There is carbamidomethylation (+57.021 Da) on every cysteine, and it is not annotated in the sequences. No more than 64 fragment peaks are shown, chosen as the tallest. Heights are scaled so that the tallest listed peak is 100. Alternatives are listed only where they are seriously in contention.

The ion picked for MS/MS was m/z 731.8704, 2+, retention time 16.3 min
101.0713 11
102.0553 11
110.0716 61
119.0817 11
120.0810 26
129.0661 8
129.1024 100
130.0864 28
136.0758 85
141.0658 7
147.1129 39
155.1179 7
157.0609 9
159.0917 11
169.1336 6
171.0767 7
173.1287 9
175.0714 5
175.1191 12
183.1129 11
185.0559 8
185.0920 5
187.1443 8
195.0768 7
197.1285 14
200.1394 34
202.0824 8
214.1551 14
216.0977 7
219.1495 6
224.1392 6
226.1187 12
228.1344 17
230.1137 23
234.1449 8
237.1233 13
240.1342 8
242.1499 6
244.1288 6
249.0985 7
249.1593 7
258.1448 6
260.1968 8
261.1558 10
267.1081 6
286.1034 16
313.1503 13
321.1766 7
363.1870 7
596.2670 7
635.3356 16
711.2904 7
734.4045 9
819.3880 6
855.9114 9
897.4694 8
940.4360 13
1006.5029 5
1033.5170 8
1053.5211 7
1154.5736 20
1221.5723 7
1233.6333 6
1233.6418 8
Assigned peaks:
102.0553,imm E
110.0716,imm H
120.0810,imm F
129.1024,y1-H2O
130.0864,y1-NH3
147.1129,y1
244.1288,y2-NH3
261.1558,y2
1221.5723,y10
Top hit: KIESHLSEMFNK
Chance of being right: 75%
Alternative assignments: QLNTSSCNANILK (prob. 10%)
Neutral mass: 1461.726 Da

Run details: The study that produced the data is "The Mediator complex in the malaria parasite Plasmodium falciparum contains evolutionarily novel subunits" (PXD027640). Source species: Plasmodium falciparum 3D7. The proteins had been digested by trypsin. Note that the instrument was Q Exactive.